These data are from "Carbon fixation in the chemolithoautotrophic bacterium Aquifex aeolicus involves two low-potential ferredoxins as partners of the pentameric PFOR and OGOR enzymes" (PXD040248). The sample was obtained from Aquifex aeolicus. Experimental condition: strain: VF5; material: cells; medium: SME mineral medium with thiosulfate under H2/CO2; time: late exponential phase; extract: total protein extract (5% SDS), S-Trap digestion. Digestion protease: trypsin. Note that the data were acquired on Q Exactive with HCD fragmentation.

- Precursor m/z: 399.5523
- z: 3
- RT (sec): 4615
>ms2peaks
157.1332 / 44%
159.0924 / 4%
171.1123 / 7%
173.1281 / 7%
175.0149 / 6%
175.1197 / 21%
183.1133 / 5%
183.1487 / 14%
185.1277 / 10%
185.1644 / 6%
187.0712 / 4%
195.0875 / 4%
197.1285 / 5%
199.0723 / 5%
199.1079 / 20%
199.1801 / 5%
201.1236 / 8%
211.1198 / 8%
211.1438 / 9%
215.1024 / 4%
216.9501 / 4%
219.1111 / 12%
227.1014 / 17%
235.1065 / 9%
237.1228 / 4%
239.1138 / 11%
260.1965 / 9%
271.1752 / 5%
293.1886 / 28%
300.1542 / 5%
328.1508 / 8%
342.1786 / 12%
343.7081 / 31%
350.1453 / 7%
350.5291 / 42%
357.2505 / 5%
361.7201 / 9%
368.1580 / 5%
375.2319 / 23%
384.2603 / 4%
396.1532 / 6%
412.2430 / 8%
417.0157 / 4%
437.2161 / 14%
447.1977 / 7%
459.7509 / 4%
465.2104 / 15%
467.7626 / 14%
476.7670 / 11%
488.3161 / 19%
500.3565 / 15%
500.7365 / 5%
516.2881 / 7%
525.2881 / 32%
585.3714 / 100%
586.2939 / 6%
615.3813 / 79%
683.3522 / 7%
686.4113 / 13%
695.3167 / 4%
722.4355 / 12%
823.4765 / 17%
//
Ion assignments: 175.1197 [y1], 375.2319 [y3], 488.3161 [y4], 585.3714 [y5], 293.1886 [y5++], 722.4355 [y6], 361.7201 [y6++], 823.4765 [y7], 412.2430 [y7++], 476.7670 [y8++], 525.2881 [y9++], 350.5291 [y9+++], 271.1752 [y2-NH3], 467.7626 [y8-H2O++], 516.2881 [y9-H2O++], 328.1508 [internal PET], 350.1453 [internal ETH-H2O], 368.1580 [internal ETH], 465.2104 [internal PETH]
Possible sequences:
#1 FPETHPLSLR [near certain]
PTMs: none | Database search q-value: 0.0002 | From protein: Acetolactate synthase (ilvB, O66759) | Residues: 249-258 | Protein's organism: Aquifex aeolicus | Termini: one end was not made by the enzyme | Residues the ladder does not order: S8-L9